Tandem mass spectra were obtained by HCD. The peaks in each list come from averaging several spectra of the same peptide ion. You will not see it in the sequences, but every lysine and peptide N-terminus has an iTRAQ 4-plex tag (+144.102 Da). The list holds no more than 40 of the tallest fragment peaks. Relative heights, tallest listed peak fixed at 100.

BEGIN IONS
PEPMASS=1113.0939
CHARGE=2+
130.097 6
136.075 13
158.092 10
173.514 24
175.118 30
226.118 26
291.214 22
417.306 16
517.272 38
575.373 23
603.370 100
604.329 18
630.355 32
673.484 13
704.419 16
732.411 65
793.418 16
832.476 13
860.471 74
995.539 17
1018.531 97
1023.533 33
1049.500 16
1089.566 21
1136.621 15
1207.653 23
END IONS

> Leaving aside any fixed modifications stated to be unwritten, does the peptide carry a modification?
No.

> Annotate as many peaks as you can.
603.370 [b3]; 1018.531 [y8]; 860.471 [b5]; 732.411 [b4]; 517.272 [y4]; 1023.533 [b6]; 630.355 [y5]; 175.118 [y1]; 226.118 [internal PQ]; 575.373 [a3]; 1207.653 [b8]; 1089.566 [y9]; 604.329 [b8^2+]; 995.539 [a6]; 417.306 [b1]; 793.418 [y6]; 704.419 [a4]; 1136.621 [b7]; 832.476 [a5]; 136.075 [Y immonium]; 158.092 [y1-NH3]

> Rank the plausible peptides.
KGEEQYLAPQYLNIDR
Confidence: 0.99

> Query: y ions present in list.
y1, y4, y5, y6, y8 and y9.

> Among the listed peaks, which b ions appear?
b1, b3, b4, b5, b6, b7 and b8.

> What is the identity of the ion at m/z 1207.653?
Ion b8 is the peak at m/z 1207.653: the first 8 residues (KGEEQYLA), charge 1+.